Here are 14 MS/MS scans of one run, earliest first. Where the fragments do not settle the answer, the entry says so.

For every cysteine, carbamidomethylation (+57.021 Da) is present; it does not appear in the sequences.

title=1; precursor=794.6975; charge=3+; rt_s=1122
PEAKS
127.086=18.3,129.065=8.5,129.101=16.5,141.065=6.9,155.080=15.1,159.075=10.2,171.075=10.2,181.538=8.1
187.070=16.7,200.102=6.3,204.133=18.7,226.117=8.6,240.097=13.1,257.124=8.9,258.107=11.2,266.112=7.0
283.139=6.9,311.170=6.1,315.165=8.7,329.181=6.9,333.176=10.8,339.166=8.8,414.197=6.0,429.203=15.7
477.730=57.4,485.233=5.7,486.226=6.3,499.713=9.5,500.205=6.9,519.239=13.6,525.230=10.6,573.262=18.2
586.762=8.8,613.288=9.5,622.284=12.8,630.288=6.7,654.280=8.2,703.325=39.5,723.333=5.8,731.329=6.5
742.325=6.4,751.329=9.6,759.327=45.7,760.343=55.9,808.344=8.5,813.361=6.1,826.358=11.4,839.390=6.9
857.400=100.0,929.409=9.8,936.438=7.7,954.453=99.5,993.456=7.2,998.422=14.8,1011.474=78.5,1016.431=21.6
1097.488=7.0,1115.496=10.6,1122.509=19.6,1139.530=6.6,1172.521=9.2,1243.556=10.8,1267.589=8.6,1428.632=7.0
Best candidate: GESGNKGEP(ox)GSVGAQGPPGPSGEEGK [0.70]
Peaks accounted for: 127.086 = GP-CO internal, 129.065 = GA internal, 129.101 = y1-H2O, 155.080 = GP internal, 159.075 = a2, 171.075 = P(ox)G internal, 187.070 = b2, 200.102 = AQ internal, 204.133 = y2, 240.097 = P(ox)GS-H2O internal, 257.124 = GAQ internal, 258.107 = P(ox)GS internal, 283.139 = QGP internal, 315.165 = y3-H2O, 333.176 = y3, 339.166 = PGPS internal, 414.197 = P(ox)GSVG internal, 429.203 = y9²⁺, 477.730 = y10²⁺, 485.233 = P(ox)GSVGA internal, 499.713 = b11-H2O²⁺, 500.205 = b11-NH3²⁺, 519.239 = y5, 525.230 = PGPSGE internal, 573.262 = b6, 586.762 = b13²⁺, 622.284 = b14²⁺, 630.288 = b7, 703.325 = y7, 731.329 = a8, 759.327 = b8, 760.343 = y8, 839.390 = y9-H2O, 857.400 = y9, 936.438 = y10-H2O, 954.453 = y10, 993.456 = y11-H2O, 998.422 = b11-H2O, 1011.474 = y11, 1016.431 = b11, 1097.488 = b12-H2O, 1115.496 = b12, 1122.509 = y12-NH3, 1139.530 = y12, 1172.521 = b13, 1243.556 = b14, 1267.589 = y14, 1428.632 = b16

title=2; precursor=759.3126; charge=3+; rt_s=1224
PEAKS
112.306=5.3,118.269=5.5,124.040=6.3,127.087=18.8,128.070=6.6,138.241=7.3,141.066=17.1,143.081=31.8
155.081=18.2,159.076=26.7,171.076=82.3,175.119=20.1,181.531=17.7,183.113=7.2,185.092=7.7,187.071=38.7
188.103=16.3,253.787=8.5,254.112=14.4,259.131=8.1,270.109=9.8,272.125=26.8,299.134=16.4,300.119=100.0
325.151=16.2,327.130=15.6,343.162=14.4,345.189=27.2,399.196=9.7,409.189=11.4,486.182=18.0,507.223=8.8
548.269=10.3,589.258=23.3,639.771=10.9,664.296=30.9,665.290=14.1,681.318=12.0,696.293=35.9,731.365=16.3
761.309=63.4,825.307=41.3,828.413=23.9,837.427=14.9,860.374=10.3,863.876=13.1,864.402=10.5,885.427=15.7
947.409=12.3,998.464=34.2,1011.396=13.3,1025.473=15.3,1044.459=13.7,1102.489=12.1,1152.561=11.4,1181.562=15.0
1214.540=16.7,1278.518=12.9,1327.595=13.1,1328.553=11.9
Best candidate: GEP(ox)GEP(ox)GTAGP(ox)P(ox)GPSVGDEDSM(ox)R [0.35]
Peaks accounted for: 159.076 = a2, 175.119 = y1, 187.071 = b2, 272.125 = a3, 300.119 = b3, 327.130 = y5²⁺, 343.162 = P(ox)GTA internal, 345.189 = y3-CH4SO, 409.189 = y3, 486.182 = b5, 589.258 = y5-CH4SO, 639.771 = y12²⁺, 696.293 = y13²⁺, 761.309 = y7-CH4SO, 825.307 = y7, 860.374 = y8-CH4SO, 947.409 = y9-CH4SO, 1011.396 = y9, 1044.459 = y10-CH4SO, 1278.518 = y12

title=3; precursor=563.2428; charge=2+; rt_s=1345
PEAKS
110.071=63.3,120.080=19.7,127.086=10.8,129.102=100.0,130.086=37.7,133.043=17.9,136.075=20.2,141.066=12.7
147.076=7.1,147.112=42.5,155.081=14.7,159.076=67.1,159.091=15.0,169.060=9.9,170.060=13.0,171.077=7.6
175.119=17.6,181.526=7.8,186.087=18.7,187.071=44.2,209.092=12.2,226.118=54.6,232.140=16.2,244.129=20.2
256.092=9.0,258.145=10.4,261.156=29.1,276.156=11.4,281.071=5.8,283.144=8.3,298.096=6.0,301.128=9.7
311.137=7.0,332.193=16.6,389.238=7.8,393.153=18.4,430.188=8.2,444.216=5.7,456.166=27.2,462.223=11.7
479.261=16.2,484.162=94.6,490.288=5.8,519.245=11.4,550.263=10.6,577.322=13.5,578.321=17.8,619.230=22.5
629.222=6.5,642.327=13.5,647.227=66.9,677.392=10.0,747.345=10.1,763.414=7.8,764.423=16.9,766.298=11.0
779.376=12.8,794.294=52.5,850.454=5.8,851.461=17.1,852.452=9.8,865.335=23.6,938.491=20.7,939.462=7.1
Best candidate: (fo)-GTCHYFANK [0.90]
Modified residues: formylation on the N-terminus
Calculated mass: 1124.4709 Da
Precursor mass error: +0.1 ppm
Residues whose order the peaks leave open: G1-T2
Peaks accounted for: 110.071 = imm H, 120.080 = imm F, 129.102 = y1-H2O, 130.086 = y1-NH3, 133.043 = imm C(cam), 136.075 = imm Y, 147.112 = y1, 159.076 = a2, 169.060 = b2-H2O, 186.087 = AN internal, 187.071 = b2, 244.129 = y2-NH3, 261.156 = y2, 283.144 = YF-CO internal, 298.096 = CH internal, 301.128 = HY internal, 311.137 = YF internal, 332.193 = y3, 456.166 = a4, 479.261 = y4, 484.162 = b4, 619.230 = a5, 629.222 = b5-H2O, 642.327 = y5, 647.227 = b5, 766.298 = a6, 779.376 = y6, 794.294 = b6, 865.335 = b7

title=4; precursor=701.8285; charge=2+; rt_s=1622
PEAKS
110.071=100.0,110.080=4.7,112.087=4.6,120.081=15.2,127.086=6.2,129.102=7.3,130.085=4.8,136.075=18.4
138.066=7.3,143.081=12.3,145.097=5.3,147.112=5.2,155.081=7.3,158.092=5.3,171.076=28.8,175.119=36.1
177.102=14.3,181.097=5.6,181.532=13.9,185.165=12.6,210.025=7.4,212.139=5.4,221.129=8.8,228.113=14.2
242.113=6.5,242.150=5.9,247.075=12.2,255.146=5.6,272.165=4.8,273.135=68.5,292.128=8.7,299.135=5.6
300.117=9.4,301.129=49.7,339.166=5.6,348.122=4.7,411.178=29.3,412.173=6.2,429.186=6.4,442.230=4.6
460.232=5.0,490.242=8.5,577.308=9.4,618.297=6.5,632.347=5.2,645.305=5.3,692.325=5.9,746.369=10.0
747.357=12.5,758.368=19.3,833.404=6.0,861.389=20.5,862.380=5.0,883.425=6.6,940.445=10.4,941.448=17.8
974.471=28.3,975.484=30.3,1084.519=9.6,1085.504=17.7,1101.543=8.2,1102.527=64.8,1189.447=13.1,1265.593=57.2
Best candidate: HYQIN(deam)QQWER [0.80] or HYQINQ(deam)QWER [0.15]
Peaks accounted for (best match): 110.071 = imm H, 112.087 = imm R-NH3, 136.075 = imm Y, 158.092 = y1-NH3, 175.119 = y1, 242.150 = QI internal, 273.135 = a2, 292.128 = YQ internal, 301.129 = b2, 411.178 = b3-H2O, 429.186 = b3, 490.242 = y3, 618.297 = y4, 861.389 = y6, 974.471 = y7, 1084.519 = y8-H2O, 1085.504 = y8-NH3, 1102.527 = y8, 1265.593 = y9

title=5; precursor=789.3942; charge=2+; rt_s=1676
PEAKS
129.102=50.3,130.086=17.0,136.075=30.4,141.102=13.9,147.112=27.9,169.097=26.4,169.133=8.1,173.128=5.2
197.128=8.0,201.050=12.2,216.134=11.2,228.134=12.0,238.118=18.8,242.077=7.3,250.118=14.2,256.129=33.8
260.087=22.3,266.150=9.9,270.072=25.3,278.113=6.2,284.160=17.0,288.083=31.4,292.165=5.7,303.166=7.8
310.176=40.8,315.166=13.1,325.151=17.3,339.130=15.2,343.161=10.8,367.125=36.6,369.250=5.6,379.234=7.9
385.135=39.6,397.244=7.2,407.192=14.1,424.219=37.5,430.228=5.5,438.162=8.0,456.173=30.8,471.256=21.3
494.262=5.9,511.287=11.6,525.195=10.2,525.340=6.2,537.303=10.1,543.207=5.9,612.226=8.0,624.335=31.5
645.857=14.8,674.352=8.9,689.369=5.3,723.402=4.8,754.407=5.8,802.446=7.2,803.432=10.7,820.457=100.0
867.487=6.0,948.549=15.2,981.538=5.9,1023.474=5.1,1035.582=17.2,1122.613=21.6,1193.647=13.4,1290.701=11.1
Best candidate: (fo)-GDSPASSKPVSINYK [0.90]
Modified residues: formylation on the N-terminus
Calculated mass: 1576.7733 Da
Precursor mass error: +0.3 ppm
Residues whose order the peaks leave open: G1-D2
Peaks accounted for: 129.102 = y1-H2O, 130.086 = y1-NH3, 136.075 = imm Y, 141.102 = PA-CO internal, 147.112 = y1, 169.097 = PA internal, 169.133 = PV-CO internal, 197.128 = PV internal, 201.050 = b2, 216.134 = SK internal, 228.134 = IN internal, 238.118 = SPA-H2O internal, 250.118 = NY-CO internal, 256.129 = SPA internal, 260.087 = a3, 266.150 = PVS-H2O internal, 270.072 = b3-H2O, 278.113 = NY internal, 284.160 = PVS internal, 288.083 = b3, 292.165 = y2-H2O, 303.166 = SSK internal, 310.176 = y2, 315.166 = SIN internal, 343.161 = SPAS internal, 367.125 = b4-H2O, 385.135 = b4, 397.244 = PVSI internal, 407.192 = y3-NH3, 424.219 = y3, 438.162 = b5-H2O, 456.173 = b5, 471.256 = PASSK internal, 511.287 = PVSIN internal, 525.195 = b6-H2O, 537.303 = y4, 543.207 = b6, 612.226 = b7-H2O, 624.335 = y5, 645.857 = y12²⁺, 674.352 = PVSINY internal, 689.369 = y13²⁺, 723.402 = y6, 802.446 = y7-H2O, 803.432 = y7-NH3, 820.457 = y7, 948.549 = y8, 1023.474 = b11-H2O, 1035.582 = y9, 1122.613 = y10, 1193.647 = y11, 1290.701 = y12

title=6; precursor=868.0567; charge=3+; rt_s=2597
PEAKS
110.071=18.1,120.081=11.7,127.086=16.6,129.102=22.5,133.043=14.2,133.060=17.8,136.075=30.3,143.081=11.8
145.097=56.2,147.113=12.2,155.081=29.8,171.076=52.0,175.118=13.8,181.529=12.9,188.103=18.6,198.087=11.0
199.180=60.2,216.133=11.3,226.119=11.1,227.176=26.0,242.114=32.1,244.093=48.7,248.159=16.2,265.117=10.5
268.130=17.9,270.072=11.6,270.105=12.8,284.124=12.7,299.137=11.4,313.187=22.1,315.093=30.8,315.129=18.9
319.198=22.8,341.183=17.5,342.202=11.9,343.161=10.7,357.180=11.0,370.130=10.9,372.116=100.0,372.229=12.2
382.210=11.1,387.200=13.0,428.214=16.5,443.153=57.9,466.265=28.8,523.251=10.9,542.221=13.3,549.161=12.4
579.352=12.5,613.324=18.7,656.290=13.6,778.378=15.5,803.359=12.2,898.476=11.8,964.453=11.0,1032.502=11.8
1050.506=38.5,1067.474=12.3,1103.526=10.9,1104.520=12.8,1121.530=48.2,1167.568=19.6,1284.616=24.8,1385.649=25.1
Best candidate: ILDQACGTDN(deam)QTYASSCHLFATK [0.55] or ILDQ(deam)ACGTDNQTYASSCHLFATK [0.20] or ILDQACGTDNQ(deam)TYASSCHLFATK [0.15]
Peaks accounted for (best match): 110.071 = imm H, 120.081 = imm F, 129.102 = y1-H2O, 133.043 = imm C(cam), 136.075 = imm Y, 147.113 = y1, 199.180 = a2, 227.176 = b2, 248.159 = y2, 315.129 = DQA internal, 319.198 = y3, 342.202 = b3, 428.214 = LDQA internal, 466.265 = y4, 579.352 = y5, 1032.502 = y9-H2O, 1050.506 = y9, 1103.526 = y10-H2O, 1104.520 = y10-NH3, 1121.530 = y10, 1284.616 = y11, 1385.649 = y12

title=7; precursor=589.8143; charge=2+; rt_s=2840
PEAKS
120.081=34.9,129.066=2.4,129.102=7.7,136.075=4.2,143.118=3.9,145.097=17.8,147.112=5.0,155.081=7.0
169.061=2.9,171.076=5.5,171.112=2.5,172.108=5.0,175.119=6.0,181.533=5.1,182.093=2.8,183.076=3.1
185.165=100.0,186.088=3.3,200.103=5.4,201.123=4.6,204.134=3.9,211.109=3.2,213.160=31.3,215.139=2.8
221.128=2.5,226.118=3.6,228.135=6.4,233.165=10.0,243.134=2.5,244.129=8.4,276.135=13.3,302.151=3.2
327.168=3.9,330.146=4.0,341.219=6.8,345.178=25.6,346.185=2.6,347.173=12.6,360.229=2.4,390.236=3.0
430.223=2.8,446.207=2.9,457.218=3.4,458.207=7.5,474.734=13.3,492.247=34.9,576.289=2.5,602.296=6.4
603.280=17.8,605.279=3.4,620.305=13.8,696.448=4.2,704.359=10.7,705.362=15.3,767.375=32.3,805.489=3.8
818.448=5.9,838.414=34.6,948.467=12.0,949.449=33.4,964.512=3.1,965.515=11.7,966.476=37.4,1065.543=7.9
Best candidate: LVQAFQFTD(-h2o)K [0.85]
Modified residues: dehydration on D9
Calculated mass: 1177.6132 Da
Precursor mass error: +0.8 ppm
Residues whose order the peaks leave open: none
Peaks accounted for: 120.081 = imm F, 129.102 = y1-H2O, 147.112 = y1, 172.108 = QA-CO internal, 185.165 = a2, 200.103 = QA internal, 213.160 = b2, 226.118 = y2-H2O, 228.135 = VQ internal, 244.129 = y2, 276.135 = FQ internal, 327.168 = y3-H2O, 341.219 = b3, 345.178 = y3, 347.173 = QAF internal, 474.734 = y8-H2O²⁺, 492.247 = y4, 602.296 = y5-H2O, 603.280 = y5-NH3, 620.305 = y5, 767.375 = y6, 838.414 = y7, 948.467 = y8-H2O, 949.449 = y8-NH3, 966.476 = y8, 1065.543 = y9

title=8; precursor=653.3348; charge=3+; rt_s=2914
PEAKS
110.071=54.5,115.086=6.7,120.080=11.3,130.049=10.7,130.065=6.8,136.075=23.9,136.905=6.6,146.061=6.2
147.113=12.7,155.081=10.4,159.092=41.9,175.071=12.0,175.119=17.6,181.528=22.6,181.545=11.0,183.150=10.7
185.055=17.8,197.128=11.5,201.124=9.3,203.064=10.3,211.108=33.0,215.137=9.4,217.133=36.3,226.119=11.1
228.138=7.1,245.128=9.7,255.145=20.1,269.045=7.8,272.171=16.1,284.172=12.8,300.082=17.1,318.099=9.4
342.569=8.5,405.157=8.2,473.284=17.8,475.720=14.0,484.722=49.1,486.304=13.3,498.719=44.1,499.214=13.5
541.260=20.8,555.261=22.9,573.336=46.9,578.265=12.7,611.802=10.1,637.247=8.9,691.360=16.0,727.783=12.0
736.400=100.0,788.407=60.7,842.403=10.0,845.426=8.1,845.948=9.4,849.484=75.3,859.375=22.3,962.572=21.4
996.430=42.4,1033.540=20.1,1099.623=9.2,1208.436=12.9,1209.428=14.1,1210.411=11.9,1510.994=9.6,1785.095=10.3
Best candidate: LN(-nh3)GPQDHNHLLYSTIPR [0.45] or LNGPQDHN(-nh3)HLLYSTIPR [0.15] or LNGPQ(-nh3)DHNHLLYSTIPR [0.10]
Peaks accounted for (best match): 110.071 = imm H, 136.075 = imm Y, 155.081 = GP internal, 175.119 = y1, 197.128 = TI-H2O internal, 211.108 = b2, 215.137 = TI internal, 226.119 = PQ internal, 255.145 = y2-NH3, 272.171 = y2, 486.304 = y4, 498.719 = b9²⁺, 555.261 = b10²⁺, 573.336 = y5, 611.802 = b11²⁺, 736.400 = y6, 788.407 = y13-H2O²⁺, 849.484 = y7, 859.375 = b8, 962.572 = y8, 996.430 = b9, 1099.623 = y9

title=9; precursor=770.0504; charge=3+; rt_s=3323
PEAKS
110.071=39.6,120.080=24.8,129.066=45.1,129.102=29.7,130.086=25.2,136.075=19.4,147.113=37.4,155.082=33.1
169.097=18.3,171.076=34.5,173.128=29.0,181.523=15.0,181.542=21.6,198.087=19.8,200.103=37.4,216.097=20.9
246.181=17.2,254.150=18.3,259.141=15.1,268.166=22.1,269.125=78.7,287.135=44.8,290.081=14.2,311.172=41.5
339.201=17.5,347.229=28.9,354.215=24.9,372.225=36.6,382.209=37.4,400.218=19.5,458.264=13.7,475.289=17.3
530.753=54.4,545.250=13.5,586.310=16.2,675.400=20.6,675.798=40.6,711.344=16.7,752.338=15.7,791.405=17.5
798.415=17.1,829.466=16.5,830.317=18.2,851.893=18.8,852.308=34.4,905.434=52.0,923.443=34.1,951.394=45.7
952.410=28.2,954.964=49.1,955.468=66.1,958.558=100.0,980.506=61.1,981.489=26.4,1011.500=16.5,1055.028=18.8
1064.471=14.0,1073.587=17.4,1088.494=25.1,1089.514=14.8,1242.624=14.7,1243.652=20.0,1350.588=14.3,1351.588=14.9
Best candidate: unidentified

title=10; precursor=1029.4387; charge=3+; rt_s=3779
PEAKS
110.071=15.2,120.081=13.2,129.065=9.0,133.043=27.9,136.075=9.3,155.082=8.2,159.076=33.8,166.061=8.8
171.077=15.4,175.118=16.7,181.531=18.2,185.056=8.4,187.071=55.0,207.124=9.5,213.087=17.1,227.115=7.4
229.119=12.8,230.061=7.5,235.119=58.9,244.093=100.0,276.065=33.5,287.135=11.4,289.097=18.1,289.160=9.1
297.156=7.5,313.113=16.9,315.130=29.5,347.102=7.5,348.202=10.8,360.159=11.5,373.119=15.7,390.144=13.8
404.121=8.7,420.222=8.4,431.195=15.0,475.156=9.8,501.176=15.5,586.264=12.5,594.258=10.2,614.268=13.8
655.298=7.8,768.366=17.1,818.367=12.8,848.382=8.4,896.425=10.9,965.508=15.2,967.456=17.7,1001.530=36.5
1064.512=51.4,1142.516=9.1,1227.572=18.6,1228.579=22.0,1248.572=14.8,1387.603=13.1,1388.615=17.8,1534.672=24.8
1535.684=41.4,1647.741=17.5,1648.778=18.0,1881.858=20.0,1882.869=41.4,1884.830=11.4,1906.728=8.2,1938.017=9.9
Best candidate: DAGACDPDCQ(deam)LPHLFCYPAQSNFSGTR via the M+1 peak [0.75] or DAGACDPDCQLPHLFCYPAQSNFSGTR via the M+2 peak [0.15]
Peaks accounted for (best match): 110.071 = imm H, 120.081 = imm F, 129.065 = AG internal, 133.043 = imm C(cam), 136.075 = imm Y, 159.076 = a2, 175.118 = y1, 187.071 = b2, 207.124 = PH-CO internal, 213.087 = DP internal, 235.119 = PH internal, 244.093 = b3, 276.065 = CD internal, 287.135 = a4, 289.097 = GAC internal, 297.156 = PAQ internal, 315.130 = b4, 347.102 = ACD internal, 348.202 = LPH internal, 373.119 = CDP internal, 404.121 = GACD internal, 420.222 = y4, 475.156 = b5, 655.298 = PHLFC internal, 768.366 = y7, 818.367 = PHLFCY internal, 896.425 = y8, 967.456 = y9, 1064.512 = y10, 1142.516 = y19²⁺, 1227.572 = y11, 1228.579 = y11+i, 1248.572 = y21²⁺, 1387.603 = y12, 1388.615 = y12+i, 1534.672 = y13, 1535.684 = y13+i, 1647.741 = y14, 1881.858 = y16, 1882.869 = y16+i

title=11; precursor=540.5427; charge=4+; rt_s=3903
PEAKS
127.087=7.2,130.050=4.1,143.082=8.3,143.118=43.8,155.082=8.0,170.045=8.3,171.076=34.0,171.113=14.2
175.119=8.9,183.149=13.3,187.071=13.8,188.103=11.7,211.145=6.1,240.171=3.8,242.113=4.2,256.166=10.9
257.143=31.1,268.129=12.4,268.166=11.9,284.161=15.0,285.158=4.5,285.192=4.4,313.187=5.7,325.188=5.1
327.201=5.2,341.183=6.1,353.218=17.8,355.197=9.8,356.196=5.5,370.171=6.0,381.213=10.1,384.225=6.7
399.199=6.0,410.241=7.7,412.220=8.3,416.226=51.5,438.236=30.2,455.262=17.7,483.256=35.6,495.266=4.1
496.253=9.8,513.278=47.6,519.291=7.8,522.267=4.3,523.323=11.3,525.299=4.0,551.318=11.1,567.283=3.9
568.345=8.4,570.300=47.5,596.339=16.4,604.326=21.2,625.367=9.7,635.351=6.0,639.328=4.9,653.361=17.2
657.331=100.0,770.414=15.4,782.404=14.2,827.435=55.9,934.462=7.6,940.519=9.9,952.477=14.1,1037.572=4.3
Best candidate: GLP(ox)GIAGALGEP(ox)GPLGISGPP(ox)GAR [0.70]
Peaks accounted for: 127.087 = GP-CO internal, 143.082 = P(ox)G-CO internal, 143.118 = a2, 155.082 = GP internal, 171.076 = P(ox)G internal, 171.113 = b2, 175.119 = y1, 183.149 = PL-CO internal, 187.071 = GE internal, 211.145 = PL internal, 242.113 = SGP internal, 256.166 = a3, 257.143 = y5²⁺, 268.129 = P(ox)GP internal, 268.166 = GPL internal, 284.161 = b3, 313.187 = a4, 325.188 = GPLG internal, 341.183 = b4, 355.197 = P(ox)GIA internal, 381.213 = P(ox)GPL internal, 399.199 = y4-NH3, 412.220 = P(ox)GIAG internal, 416.226 = y4, 438.236 = P(ox)GPLG internal, 483.256 = P(ox)GIAGA internal, 496.253 = y5-NH3, 513.278 = y5, 519.291 = y11²⁺, 525.299 = b6, 551.318 = P(ox)GPLGI internal, 570.300 = y6, 604.326 = y13²⁺, 625.367 = a8, 635.351 = b8-H2O, 639.328 = y7-H2O, 653.361 = b8, 657.331 = y7, 770.414 = y8, 827.435 = y9, 940.519 = y10, 1037.572 = y11

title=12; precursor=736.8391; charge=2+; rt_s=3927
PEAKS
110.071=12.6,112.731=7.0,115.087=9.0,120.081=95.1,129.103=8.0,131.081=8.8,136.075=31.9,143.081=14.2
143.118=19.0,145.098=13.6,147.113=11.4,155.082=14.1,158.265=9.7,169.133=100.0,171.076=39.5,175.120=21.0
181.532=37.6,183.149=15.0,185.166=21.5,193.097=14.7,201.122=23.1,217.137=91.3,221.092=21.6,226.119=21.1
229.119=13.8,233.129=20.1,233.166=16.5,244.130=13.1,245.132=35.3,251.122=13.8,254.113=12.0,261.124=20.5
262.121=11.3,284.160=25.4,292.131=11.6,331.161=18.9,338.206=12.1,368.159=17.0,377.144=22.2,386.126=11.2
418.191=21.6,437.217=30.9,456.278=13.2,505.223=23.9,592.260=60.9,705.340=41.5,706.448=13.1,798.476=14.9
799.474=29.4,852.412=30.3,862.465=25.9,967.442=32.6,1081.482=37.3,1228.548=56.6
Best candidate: LMFNDFLSSSSD(-h2o)K [0.80] or LMFNDFLSSSS(-h2o)DK [0.05]
Peaks accounted for (best match): 120.081 = imm F, 129.103 = y1-H2O, 147.113 = y1, 201.122 = LS internal, 217.137 = a2, 226.119 = y2-H2O, 244.130 = y2, 245.132 = b2, 262.121 = FN internal, 331.161 = y3, 377.144 = FND internal, 418.191 = y4, 505.223 = y5, 592.260 = y6, 705.340 = y7, 852.412 = y8, 967.442 = y9, 1081.482 = y10, 1228.548 = y11

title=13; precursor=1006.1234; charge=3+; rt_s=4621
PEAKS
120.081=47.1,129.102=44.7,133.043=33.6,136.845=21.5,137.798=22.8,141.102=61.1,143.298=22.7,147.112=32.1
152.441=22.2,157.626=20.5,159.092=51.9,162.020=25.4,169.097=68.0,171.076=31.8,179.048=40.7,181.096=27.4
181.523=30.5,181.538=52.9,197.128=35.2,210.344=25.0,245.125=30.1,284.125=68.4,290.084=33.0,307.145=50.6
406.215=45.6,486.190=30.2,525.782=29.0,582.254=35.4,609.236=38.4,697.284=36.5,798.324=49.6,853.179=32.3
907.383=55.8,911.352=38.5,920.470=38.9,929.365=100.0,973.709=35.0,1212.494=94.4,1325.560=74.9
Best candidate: SEVEHDTMPADLPAIAADFVEDQEVCK [0.90]
Modified residues: only the fixed ones
Calculated mass: 3015.3478 Da
Precursor mass error: +0.2 ppm
Residues whose order the peaks leave open: S1-H5, P9-D11, P13-V20, E21-E24
Peaks accounted for: 120.081 = imm F, 129.102 = y1-H2O, 133.043 = imm C(cam), 141.102 = PA-CO internal, 147.112 = y1, 169.097 = PA internal, 284.125 = PAD internal, 307.145 = y2, 406.215 = y3, 582.254 = b5, 697.284 = b6, 798.324 = b7, 907.383 = y7, 911.352 = b8-H2O, 929.365 = b8, 1212.494 = b11, 1325.560 = b12

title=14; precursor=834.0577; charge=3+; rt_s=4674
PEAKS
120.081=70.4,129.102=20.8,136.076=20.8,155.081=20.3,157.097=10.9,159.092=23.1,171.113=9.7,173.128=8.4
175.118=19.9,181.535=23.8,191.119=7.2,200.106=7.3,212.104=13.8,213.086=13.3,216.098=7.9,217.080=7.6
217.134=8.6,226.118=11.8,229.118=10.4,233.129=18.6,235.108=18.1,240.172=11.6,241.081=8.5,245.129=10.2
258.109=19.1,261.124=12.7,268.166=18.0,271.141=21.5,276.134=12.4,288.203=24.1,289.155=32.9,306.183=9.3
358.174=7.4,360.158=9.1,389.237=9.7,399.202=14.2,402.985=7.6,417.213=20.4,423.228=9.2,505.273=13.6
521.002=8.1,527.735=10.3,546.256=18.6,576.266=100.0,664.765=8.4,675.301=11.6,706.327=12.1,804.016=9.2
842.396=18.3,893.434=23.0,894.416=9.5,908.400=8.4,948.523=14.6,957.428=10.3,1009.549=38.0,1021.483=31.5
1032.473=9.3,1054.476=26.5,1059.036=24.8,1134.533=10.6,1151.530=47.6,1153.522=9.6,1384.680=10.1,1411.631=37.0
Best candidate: (fo)-LFQEEFPGIPYPPDAAVECHR [0.85]
Modified residues: formylation on the N-terminus
Calculated mass: 2499.1529 Da
Precursor mass error: -0.6 ppm
Residues whose order the peaks leave open: L1-F2, F6-I9, P10-Y11, A15-H20
Peaks accounted for: 120.081 = imm F, 136.076 = imm Y, 155.081 = PG internal, 171.113 = GI internal, 175.118 = y1, 213.086 = PD internal, 217.134 = FP-CO internal, 229.118 = VE internal, 233.129 = PY-CO internal, 245.129 = FP internal, 258.109 = QE internal, 261.124 = PY internal, 268.166 = PGI internal, 271.141 = b2-H2O, 276.134 = FQ internal, 289.155 = b2, 358.174 = PYP internal, 399.202 = b3-H2O, 417.213 = b3, 527.735 = y9²⁺, 546.256 = b4, 576.266 = y10²⁺, 675.301 = b5, 706.327 = y12²⁺, 842.396 = y7, 957.428 = y8, 1054.476 = y9, 1151.530 = y10, 1411.631 = y12

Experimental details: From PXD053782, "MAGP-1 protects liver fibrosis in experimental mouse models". The sample was sourced from Mus musculus. Recorded for this sample: material: liver extracellular matrix scaffold; genotype: wild type (Mfap2+/+ littermate); treatment: carbon tetrachloride (CCl4) injection; time: 8 weeks of CCl4; extract: decellularized insoluble matrix, in-solution digest. Peptides were generated by digestion with trypsin. Which instrument and fragmentation? LTQ Orbitrap Elite and HCD.